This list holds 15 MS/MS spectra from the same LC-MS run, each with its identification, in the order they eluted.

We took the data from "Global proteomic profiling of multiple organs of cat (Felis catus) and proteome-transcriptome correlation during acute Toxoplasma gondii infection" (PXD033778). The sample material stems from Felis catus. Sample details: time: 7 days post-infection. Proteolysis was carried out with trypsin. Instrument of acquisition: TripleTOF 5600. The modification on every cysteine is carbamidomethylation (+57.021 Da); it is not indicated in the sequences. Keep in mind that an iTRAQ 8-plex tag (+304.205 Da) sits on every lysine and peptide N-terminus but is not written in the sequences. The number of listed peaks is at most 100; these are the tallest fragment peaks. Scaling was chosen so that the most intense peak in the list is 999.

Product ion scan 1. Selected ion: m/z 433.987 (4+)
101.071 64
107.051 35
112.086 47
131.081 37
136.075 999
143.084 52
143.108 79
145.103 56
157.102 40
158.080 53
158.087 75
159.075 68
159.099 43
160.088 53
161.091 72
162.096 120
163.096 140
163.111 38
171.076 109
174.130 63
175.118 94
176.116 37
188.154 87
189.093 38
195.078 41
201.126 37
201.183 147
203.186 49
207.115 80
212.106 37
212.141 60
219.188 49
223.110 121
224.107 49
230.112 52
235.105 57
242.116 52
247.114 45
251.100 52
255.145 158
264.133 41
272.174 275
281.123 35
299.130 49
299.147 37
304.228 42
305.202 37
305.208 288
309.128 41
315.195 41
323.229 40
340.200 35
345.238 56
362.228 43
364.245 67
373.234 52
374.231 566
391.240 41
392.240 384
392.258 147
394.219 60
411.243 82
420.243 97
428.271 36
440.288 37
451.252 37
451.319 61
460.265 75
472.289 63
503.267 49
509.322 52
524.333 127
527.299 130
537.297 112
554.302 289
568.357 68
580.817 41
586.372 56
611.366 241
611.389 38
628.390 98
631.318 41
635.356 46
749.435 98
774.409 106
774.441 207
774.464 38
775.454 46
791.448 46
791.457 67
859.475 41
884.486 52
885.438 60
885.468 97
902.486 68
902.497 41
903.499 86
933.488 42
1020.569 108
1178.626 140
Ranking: {"SYASTQYSLRPR": "confident"}
Monoisotopic mass: 1731.9211 Da; Measured neutral mass: 1731.919 Da; Order not fixed by the main ion series: S8-L9
Annotation:
175.12,y1
272.17,y2
428.27,y3
628.39,y5
791.45,y6
460.27,y7^2+
1020.57,y8
554.30,y9^2+
1178.63,y10
392.24,b1
255.15,y2-17
411.24,y3-17
524.33,y4-17
611.37,y5-17
774.44,y6-17
902.49,y7-17
451.25,y7-18^2+
580.82,y10-18^2+
537.30,b2-18
364.25,a1
131.08,int. AS-28
159.08,int. AS
230.11,int. TQ
101.07,Q immonium
112.09,R-17 immonium
136.08,Y immonium

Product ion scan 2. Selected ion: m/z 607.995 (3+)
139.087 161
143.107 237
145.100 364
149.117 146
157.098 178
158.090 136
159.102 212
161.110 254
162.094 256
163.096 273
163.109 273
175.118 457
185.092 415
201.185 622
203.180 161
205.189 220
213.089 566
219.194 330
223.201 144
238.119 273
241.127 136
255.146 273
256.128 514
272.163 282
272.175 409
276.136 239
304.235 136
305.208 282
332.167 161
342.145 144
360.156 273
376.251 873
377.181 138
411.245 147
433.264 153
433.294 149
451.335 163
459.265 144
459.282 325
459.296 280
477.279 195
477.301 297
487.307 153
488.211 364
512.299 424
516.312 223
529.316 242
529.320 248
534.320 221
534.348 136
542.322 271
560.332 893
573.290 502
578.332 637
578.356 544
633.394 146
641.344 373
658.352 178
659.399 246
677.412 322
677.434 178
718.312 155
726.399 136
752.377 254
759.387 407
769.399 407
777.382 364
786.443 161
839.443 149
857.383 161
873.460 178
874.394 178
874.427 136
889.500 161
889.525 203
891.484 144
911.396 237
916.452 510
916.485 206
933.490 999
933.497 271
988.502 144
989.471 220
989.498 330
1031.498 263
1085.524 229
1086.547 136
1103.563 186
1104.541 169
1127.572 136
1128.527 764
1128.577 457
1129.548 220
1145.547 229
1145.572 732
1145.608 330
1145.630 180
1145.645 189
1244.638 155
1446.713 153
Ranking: {"ATTVPDFQETRPR": "confident"}
Monoisotopic mass: 1820.9688 Da; Measured neutral mass: 1820.963 Da; Order not fixed by the main ion series: P5-D6, F7-Q8, T10-R11
Annotation:
175.12,y1
272.18,y2
529.32,y4
658.35,y5
933.49,y7
1145.57,y9
573.29,y9^2+
1244.64,y10
1446.71,y12
376.25,b1
477.30,b2
578.36,b3
677.41,b4
889.50,b6
158.09,y1-17
255.15,y2-17
411.25,y3-17
512.30,y4-17
641.34,y5-17
769.40,y6-17
916.45,y7-17
1031.50,y8-17
1127.57,y9-18
1128.53,y9-17
459.28,b2-18
560.33,b3-18
659.40,b4-18
360.16,int. PDF
488.21,int. PDFQ

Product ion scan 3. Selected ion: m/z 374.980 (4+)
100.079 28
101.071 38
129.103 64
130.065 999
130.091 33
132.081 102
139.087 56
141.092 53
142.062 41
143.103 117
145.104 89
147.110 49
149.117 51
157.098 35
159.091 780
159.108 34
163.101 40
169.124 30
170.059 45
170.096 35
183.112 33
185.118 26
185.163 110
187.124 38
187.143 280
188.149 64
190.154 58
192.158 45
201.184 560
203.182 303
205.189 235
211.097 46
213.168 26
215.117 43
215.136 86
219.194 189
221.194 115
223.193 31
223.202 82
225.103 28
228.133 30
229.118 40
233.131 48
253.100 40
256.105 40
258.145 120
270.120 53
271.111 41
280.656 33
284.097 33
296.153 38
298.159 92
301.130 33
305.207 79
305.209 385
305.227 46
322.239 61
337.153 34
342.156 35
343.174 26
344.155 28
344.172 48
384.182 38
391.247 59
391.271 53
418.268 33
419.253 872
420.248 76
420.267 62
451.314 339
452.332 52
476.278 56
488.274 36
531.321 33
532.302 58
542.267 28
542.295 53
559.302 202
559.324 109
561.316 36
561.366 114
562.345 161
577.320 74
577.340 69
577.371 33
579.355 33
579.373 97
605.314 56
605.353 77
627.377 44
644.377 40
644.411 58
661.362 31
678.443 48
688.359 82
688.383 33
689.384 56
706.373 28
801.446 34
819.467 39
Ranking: {"NWTLVQK": "confident"}
Monoisotopic mass: 1495.8972 Da; Measured neutral mass: 1495.891 Da; Order not fixed by the main ion series: W2-T3
Annotation:
451.31,y1
579.37,y2
678.44,y3
419.25,b1
706.37,b3
819.47,b4
561.37,y2-18
562.35,y2-17
531.32,y6-17^2+
688.36,b3-18
801.45,b4-18
577.34,a2
101.07,Q immonium
159.09,W immonium
305.21,tag ion

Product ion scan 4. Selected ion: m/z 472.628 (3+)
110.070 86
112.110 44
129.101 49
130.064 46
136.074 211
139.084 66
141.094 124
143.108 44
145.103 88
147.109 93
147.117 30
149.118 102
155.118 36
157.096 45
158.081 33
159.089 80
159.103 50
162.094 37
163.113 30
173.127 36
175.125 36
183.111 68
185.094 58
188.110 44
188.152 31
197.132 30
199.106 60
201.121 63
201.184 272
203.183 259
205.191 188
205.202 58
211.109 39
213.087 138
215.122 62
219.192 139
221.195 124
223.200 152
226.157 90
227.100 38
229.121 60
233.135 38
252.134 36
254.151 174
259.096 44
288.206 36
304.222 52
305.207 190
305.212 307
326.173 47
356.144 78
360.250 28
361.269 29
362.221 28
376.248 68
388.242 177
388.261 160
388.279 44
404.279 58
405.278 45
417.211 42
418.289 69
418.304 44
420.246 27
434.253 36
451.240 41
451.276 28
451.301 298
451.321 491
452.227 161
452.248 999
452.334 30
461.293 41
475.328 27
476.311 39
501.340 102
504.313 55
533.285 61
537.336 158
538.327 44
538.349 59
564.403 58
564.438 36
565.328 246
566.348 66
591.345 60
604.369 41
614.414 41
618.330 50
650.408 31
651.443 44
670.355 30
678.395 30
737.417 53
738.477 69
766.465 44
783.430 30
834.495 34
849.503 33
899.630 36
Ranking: {"M(+15.99)LLSSIK": "confident"}
Monoisotopic mass: 1414.8679 Da; Measured neutral mass: 1414.862 Da; Order not fixed by the main ion series: none
Annotation:
451.32,y1
564.40,y2
651.44,y3
738.48,y4
452.25,b1
565.33,b2
537.34,a2
451.30,p-64^3+
305.21,tag ion

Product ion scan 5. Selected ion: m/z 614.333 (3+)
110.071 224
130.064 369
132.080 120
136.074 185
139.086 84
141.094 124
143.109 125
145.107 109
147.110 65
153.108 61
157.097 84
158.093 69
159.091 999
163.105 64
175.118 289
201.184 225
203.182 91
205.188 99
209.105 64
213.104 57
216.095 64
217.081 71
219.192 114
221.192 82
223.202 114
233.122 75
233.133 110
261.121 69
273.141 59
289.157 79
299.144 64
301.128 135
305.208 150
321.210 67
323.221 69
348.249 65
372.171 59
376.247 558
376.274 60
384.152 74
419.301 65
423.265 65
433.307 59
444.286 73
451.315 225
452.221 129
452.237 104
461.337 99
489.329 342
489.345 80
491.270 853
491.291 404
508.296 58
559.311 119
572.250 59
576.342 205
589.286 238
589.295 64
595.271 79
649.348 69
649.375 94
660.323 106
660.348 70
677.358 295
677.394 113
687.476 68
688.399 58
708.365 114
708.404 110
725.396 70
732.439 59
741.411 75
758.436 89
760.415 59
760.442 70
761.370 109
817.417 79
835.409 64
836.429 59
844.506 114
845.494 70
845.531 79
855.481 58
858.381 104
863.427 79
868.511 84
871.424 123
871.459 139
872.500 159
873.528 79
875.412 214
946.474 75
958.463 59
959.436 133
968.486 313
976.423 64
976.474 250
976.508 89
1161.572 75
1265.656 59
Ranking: {"RDPSLPYLEQYR": "probable"}
Monoisotopic mass: 1839.9786 Da; Measured neutral mass: 1839.977 Da; Order not fixed by the main ion series: R1-D2, P3-S4, L8-Y11
Annotation:
175.12,y1
708.37,y5
871.42,y6
968.49,y7
1265.66,y10
576.34,b2
760.42,b4
158.09,y1-17
559.31,b2-17
136.07,Y immonium

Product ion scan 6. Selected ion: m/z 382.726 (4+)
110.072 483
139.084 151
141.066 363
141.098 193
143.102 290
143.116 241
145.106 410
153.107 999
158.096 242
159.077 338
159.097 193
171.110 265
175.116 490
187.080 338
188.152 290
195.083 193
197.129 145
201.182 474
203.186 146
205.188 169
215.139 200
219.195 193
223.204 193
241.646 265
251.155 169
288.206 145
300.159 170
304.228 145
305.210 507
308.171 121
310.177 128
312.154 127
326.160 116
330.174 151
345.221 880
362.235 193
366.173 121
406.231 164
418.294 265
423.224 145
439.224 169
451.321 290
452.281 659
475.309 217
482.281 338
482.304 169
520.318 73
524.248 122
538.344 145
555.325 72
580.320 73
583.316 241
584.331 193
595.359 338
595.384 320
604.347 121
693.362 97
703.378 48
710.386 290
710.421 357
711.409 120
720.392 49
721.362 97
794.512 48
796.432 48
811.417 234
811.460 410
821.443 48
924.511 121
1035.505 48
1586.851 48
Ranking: {"LGELTDLHGLR": "confident"}
Monoisotopic mass: 1526.8723 Da; Measured neutral mass: 1526.875 Da; Order not fixed by the main ion series: none
Annotation:
175.12,y1
288.21,y2
345.22,y3
482.28,y4
241.65,y4^2+
595.36,y5
710.39,y6
406.23,y7^2+
924.51,y8
418.29,b1
475.31,b2
604.35,b3
693.36,y6-17
583.32,b8-18^2+
308.17,int. LHG
366.17,int. DLH
110.07,H immonium
305.21,tag ion

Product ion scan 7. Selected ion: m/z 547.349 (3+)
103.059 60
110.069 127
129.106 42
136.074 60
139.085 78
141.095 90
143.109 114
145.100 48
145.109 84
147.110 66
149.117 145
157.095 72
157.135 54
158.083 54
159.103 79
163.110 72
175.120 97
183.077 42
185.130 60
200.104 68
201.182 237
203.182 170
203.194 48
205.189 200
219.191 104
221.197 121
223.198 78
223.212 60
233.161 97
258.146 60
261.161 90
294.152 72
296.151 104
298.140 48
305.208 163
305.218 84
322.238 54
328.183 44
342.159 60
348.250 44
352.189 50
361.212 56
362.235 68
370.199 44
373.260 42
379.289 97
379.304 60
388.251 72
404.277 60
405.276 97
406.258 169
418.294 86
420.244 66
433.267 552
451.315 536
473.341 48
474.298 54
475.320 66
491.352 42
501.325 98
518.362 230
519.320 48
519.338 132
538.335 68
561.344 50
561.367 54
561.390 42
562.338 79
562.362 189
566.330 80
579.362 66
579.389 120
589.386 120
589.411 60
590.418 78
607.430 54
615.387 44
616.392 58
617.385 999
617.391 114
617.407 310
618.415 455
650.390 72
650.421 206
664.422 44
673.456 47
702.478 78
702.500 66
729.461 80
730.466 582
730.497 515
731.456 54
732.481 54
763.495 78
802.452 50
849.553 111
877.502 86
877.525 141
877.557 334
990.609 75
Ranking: {"QLALFLAQK": "confident"}
Monoisotopic mass: 1639.0282 Da; Measured neutral mass: 1639.025 Da; Order not fixed by the main ion series: L2-A3, A7-Q8
Annotation:
451.32,y1
650.42,y3
763.50,y4
433.27,b1
617.39,b3
730.47,b4
877.56,b5
561.37,y2-18
405.28,a1
518.36,a2
589.39,a3
702.48,a4

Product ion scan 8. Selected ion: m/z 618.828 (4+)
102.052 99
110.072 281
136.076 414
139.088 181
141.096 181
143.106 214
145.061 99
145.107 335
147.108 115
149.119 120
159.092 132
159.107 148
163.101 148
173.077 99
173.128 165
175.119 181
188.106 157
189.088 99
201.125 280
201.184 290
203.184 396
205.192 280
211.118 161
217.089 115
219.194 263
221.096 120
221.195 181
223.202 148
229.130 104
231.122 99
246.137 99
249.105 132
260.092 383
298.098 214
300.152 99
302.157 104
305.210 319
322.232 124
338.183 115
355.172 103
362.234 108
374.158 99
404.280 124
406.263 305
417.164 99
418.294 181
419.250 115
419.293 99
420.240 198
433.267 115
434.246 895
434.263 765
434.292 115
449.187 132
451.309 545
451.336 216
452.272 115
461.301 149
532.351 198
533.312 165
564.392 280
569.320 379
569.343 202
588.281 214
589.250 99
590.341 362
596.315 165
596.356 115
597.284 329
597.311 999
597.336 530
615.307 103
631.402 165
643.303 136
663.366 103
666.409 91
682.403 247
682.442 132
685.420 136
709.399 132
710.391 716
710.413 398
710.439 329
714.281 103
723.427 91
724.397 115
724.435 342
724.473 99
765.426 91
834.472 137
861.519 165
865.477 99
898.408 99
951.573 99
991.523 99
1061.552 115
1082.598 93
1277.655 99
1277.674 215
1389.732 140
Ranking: {"EYLLSGDISEAEHCLK": "confident"}
Monoisotopic mass: 2471.2827 Da; Measured neutral mass: 2471.283 Da; Order not fixed by the main ion series: L4-I8, S9-E10, A11-H13
Annotation:
451.31,y1
564.39,y2
724.44,y3
1061.55,y6
1277.66,y8
434.26,b1
597.31,b2
710.41,b3
434.29,y1-17
406.26,a1
569.32,a2
682.40,a3
110.07,H immonium
136.08,Y immonium
305.21,tag ion

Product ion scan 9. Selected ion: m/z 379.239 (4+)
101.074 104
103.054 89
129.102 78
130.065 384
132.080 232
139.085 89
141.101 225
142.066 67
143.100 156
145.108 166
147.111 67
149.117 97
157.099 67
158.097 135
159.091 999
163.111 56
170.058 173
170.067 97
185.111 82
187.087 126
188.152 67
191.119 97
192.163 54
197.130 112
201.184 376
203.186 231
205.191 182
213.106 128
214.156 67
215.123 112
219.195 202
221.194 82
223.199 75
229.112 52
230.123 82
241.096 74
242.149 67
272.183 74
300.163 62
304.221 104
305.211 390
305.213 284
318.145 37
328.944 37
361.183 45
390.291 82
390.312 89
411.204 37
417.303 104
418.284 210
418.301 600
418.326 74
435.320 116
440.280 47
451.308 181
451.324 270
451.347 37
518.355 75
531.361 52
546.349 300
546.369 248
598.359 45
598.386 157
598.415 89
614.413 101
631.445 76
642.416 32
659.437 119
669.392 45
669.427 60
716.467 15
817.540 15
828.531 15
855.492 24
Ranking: {"LQLWAFK": "confident"}
Monoisotopic mass: 1512.9278 Da; Measured neutral mass: 1512.927 Da; Order not fixed by the main ion series: none
Annotation:
451.32,y1
598.39,y2
669.43,y3
855.49,y4
418.30,b1
546.35,b2
659.44,b3
642.42,b3-17
518.36,a2
631.45,a3
159.09,W immonium
305.21,tag ion

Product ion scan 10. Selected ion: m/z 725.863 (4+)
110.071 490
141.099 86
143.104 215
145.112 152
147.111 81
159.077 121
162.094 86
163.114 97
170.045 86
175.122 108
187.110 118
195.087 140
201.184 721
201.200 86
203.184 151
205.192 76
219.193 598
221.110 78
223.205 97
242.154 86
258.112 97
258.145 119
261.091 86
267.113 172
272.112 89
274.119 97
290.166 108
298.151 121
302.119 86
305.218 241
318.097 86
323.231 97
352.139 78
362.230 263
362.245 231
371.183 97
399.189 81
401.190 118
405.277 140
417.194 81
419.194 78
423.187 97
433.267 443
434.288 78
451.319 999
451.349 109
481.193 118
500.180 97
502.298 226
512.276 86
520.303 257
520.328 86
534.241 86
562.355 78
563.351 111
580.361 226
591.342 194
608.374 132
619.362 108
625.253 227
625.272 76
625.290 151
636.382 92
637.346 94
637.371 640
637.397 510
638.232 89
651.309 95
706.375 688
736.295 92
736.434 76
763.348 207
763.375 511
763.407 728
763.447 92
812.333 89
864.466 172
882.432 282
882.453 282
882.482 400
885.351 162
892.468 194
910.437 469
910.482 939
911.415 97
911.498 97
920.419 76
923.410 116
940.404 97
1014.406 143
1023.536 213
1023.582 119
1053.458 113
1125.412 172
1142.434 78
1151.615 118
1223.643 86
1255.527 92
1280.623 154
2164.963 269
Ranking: {"GASADGFIQEMEHGLDSDVGEK": "confident"}
Monoisotopic mass: 2899.4119 Da; Measured neutral mass: 2899.423 Da; Order not fixed by the main ion series: F7-I8, M11-H13, G14-D18
Annotation:
451.32,y1
580.36,y2
637.37,y3
1223.64,y9
362.23,b1
433.27,b2
520.30,b3
591.34,b4
706.38,b5
763.38,b6
1023.54,b8
1151.62,b9
1280.62,b10
2164.96,b18
434.29,y1-17
562.36,y2-18
619.36,y3-18
502.30,b3-18
405.28,a2
110.07,H immonium

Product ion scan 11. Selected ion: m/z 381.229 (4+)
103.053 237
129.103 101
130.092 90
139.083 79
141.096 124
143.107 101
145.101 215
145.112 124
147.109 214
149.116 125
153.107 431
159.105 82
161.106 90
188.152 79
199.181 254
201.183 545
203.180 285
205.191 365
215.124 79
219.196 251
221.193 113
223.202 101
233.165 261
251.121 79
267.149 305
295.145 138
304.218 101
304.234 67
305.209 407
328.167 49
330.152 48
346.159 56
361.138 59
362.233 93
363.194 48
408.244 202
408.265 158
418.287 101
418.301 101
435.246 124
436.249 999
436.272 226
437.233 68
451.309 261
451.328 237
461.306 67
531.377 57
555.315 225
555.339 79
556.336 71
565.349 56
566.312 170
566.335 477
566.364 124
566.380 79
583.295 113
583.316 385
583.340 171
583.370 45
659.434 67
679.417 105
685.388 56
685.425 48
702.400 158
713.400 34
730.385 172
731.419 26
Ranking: {"MFFLIDK": "confident"}
Monoisotopic mass: 1520.8886 Da; Measured neutral mass: 1520.887 Da; Order not fixed by the main ion series: none
Annotation:
451.31,y1
566.34,y2
679.42,y3
436.25,b1
583.32,b2
730.39,b3
555.32,a2
702.40,a3
305.21,tag ion

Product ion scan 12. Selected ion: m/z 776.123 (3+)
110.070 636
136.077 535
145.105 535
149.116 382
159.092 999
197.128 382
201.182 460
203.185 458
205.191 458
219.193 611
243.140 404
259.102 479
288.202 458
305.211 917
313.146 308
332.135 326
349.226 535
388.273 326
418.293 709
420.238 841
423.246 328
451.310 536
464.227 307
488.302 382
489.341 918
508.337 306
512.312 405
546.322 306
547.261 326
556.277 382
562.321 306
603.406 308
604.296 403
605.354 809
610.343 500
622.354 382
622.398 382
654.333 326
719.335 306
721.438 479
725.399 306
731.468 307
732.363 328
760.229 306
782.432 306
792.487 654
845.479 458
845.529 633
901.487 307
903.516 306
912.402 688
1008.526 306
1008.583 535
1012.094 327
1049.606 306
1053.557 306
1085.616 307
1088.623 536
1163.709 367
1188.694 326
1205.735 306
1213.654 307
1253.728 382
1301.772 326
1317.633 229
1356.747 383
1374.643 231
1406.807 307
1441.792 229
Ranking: {"LALENYITALQAVPPRPR": "probable"}
Monoisotopic mass: 2325.3476 Da; Measured neutral mass: 2325.347 Da; Order not fixed by the main ion series: L3-E4, N5-Y6, T8-L10, V13-R18
Annotation:
721.44,y6
792.49,y7
1205.74,y11
418.29,b1
489.34,b2
731.47,b4
1008.58,b6
1406.81,b10
605.35,y5-17
903.52,y8-17
1188.69,y11-17
1301.77,y12-17
136.08,Y immonium

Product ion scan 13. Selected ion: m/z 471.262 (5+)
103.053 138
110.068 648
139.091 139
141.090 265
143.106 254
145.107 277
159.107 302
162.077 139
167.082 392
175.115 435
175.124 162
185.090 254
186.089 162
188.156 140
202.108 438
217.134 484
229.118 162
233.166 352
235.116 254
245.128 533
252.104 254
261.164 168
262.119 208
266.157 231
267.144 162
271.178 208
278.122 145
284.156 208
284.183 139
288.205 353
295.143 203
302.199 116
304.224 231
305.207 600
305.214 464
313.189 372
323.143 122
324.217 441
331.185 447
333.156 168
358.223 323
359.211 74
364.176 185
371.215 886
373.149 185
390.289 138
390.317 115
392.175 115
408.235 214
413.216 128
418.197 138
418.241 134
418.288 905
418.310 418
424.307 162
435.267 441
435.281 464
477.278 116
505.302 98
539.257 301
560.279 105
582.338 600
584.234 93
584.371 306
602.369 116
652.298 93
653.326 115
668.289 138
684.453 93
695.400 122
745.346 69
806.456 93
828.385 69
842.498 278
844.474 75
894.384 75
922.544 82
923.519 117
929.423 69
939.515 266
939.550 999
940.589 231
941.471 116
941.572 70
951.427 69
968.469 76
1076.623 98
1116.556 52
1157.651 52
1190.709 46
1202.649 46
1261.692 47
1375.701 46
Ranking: {"LPSVEFNANHPFLFFIR": "confident"}
Monoisotopic mass: 2351.2733 Da; Measured neutral mass: 2351.274 Da; Order not fixed by the main ion series: L1-F6, A8-N9, F12-L13, I16-R17
Annotation:
288.21,y2
435.27,y3
582.34,y4
842.50,y6
939.55,y7
1076.62,y8
1261.69,y10
1375.70,y11
271.18,y2-17
418.24,y3-17
584.37,b3-18
305.21,tag ion

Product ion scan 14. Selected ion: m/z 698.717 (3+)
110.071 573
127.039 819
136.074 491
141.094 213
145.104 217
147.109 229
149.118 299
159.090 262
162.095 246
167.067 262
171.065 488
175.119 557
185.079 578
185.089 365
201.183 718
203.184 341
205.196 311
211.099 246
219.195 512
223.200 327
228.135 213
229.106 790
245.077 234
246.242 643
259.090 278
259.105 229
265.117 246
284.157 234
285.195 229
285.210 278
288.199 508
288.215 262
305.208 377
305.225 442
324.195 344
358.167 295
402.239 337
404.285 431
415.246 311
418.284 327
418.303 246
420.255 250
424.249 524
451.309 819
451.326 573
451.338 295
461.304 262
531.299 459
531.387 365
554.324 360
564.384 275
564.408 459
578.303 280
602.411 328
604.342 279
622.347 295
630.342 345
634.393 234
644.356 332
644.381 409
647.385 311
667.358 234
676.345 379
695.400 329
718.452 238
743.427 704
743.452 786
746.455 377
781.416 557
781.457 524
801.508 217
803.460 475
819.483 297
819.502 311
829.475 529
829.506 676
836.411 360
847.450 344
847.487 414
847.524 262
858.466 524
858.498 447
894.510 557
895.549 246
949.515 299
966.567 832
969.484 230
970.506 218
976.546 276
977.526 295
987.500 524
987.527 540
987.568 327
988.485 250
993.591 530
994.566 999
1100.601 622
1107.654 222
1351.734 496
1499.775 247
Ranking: {"RGEVTFLEDVLNEIR": "confident"}
Monoisotopic mass: 2093.1424 Da; Measured neutral mass: 2093.129 Da; Order not fixed by the main ion series: R1-E3, N12-E13
Annotation:
175.12,y1
288.20,y2
531.30,y4
644.38,y5
743.45,y6
858.47,y7
987.50,y8
1100.60,y9
647.39,b3
324.20,b3^2+
746.46,b4
847.49,b5
424.25,b5^2+
994.57,b6
1107.65,b7
554.32,b7^2+
1351.73,b9
969.48,y8-18
970.51,y8-17
630.34,b3-17
829.48,b5-18
415.25,b5-18^2+
976.55,b6-18
977.53,b6-17
667.36,b9-18^2+
718.45,a4
819.50,a5
966.57,a6

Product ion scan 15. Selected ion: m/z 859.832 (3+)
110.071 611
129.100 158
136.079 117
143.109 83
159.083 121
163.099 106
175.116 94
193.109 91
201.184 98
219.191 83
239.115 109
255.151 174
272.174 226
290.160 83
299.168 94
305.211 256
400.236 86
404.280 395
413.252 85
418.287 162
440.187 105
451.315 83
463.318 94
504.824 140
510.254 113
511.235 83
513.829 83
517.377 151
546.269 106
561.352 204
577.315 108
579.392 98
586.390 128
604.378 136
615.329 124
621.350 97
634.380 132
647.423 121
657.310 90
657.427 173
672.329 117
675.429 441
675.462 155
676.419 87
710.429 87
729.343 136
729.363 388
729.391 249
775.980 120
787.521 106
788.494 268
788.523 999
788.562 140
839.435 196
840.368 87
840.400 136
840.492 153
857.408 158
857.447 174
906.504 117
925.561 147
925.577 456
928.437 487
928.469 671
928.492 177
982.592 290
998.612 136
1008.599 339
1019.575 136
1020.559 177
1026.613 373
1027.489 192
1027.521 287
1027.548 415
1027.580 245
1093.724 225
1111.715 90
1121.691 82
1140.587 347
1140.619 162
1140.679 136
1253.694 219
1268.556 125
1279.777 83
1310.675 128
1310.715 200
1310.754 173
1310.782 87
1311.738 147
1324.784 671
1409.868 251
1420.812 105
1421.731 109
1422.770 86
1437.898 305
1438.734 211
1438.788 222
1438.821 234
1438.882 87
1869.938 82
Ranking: {"VLSALHTIQGLLVAQGGASGQPR": "confident"}
Monoisotopic mass: 2576.4705 Da; Measured neutral mass: 2576.474 Da; Order not fixed by the main ion series: L2-A4, A18-G20
Annotation:
175.12,y1
272.17,y2
400.24,y3
615.33,y6
672.33,y7
729.36,y8
857.41,y9
928.47,y10
1027.52,y11
1140.62,y12
1253.69,y13
1310.72,y14
1438.79,y15
404.28,b1
675.43,b4
788.52,b5
925.58,b6
1026.61,b7
634.38,b9^2+
1324.78,b10
1437.90,b11
775.98,b12^2+
840.40,y9-17
1421.73,y15-17
586.39,b3-18
657.43,b4-18
1008.60,b7-18
1121.69,b8-18
561.35,b8-18^2+
710.43,b11-18^2+
1409.87,a11
239.12,int. HT
299.17,int. IQG
110.07,H immonium
305.21,tag ion